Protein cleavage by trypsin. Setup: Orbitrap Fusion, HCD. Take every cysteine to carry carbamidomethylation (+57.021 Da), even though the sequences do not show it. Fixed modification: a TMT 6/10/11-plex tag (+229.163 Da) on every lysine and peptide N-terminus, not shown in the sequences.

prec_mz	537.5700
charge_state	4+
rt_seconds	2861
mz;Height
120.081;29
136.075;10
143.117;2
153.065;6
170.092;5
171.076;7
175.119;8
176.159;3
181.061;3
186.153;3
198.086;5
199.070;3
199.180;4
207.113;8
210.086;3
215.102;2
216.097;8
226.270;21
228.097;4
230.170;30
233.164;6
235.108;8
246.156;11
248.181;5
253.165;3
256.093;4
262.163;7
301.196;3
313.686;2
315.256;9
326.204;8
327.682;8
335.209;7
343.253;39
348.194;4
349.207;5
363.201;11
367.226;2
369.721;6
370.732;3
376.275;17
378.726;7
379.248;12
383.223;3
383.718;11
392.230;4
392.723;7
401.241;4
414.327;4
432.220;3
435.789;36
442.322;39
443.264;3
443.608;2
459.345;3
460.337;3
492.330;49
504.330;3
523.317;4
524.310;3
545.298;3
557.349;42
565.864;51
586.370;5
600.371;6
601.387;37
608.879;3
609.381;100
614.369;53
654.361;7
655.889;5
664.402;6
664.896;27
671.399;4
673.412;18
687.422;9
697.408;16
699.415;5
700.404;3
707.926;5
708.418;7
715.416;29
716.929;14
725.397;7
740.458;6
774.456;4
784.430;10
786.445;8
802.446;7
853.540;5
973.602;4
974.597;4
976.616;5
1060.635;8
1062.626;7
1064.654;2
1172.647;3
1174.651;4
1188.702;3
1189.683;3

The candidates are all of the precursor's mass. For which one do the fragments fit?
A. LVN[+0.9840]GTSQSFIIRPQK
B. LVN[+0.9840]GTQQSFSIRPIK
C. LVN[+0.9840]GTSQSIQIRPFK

A. Matched b and y ions by option: 18 for A, 7 for B and 11 for C.

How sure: secure
Ion assignments: {"imm. F": 120.081, "internal SQ-H2O": 198.086, "internal SF-CO": 207.113, "internal VN[+0.9840]": 215.102, "internal SQ": 216.097, "tag ion": 230.170, "internal SF": 235.108, "y(4)^3": 253.165, "y(3)^2": 301.196, "a(1)": 315.256, "b(1)": 343.253, "y(4)-NH3^2": 370.732, "y(1)": 376.275, "y(4)^2": 379.248, "a(2)": 414.327, "y(5)^2": 435.789, "b(2)": 442.322, "y(6)^2": 492.330, "y(2)": 504.330, "b(3)": 557.349, "y(7)^2": 565.864, "a(4)": 586.370, "y(8)-H2O^2": 600.371, "y(3)": 601.387, "y(8)^2": 609.381, "b(4)": 614.369, "y(9)-H2O^2": 664.402, "y(9)-NH3^2": 664.896, "y(9)^2": 673.412, "a(5)": 687.422, "b(5)-H2O": 697.408, "y(10)-H2O^2": 707.926, "y(10)-NH3^2": 708.418, "b(5)": 715.416, "y(10)^2": 716.929, "y(4)-NH3": 740.458, "a(6)": 774.456, "b(6)": 802.446, "y(5)-NH3": 853.540}